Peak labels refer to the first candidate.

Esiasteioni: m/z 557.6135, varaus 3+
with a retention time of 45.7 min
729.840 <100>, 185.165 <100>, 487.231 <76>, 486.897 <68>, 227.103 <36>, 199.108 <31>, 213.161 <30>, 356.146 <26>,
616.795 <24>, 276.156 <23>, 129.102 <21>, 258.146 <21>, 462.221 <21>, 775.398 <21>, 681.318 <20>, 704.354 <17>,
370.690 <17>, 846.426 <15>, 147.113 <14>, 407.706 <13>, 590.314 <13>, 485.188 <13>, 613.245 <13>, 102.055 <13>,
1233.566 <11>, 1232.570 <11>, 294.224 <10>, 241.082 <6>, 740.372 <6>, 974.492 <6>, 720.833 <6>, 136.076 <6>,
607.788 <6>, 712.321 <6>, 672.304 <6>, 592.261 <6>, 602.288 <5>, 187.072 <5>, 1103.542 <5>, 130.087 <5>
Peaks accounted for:
- 147.113: y1 +K
- 276.156: y2 +E
- 462.221: y4 +GE
- 590.314: y5 +K
- 704.354: y6 +N
- 775.398: y7 +A
- 846.426: y8 +A
- 974.492: y9 +Q
- 1103.542: y10 +E
- 1232.570: y11 +E
- 616.795: y11^2
- 681.318: y12^2 +E
- 729.840: y13^2 +P
- 486.897: y13^3
- 213.161: b2 +IV
- 129.102: y1-18
- 130.087: y1-17
- 258.146: y2-18
- 607.788: y11-18^2
- 672.304: y12-18^2
- 720.833: y13-18^2
- 185.165: a2
- 187.072: internal GE
- 199.108: internal PE-28
- 227.103: internal PE
- 356.146: internal PEE
- 485.188: internal PEEE
- 613.245: internal PEEEQ
- 102.055: imm. E
- 487.231: y13^3 isotope
- 1233.566: y11 isotope
Sequence: IVPEEEQAANKGEEK 0.99
PTMs: none
Molecular formula: C70H115N19O28
Calculated mass: 1669.8159 Da
Matched intensity: 91%
Bonds covered: 12 of 14
Order not shown by the fragments: I1-V2, G12-E13

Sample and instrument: The biological material was derived from Homo sapiens. Recorded for this sample: material: cultured cells; method: SILAC triplex (light, medium, heavy), Q Exactive HCD DDA; mixed cell types: embryonic stem cells, embryonic stem cell-derived MSC, bone marrow-derived MSC; extract: chromatin-bound protein fraction; fraction: 1. Fragmentation method: HCD.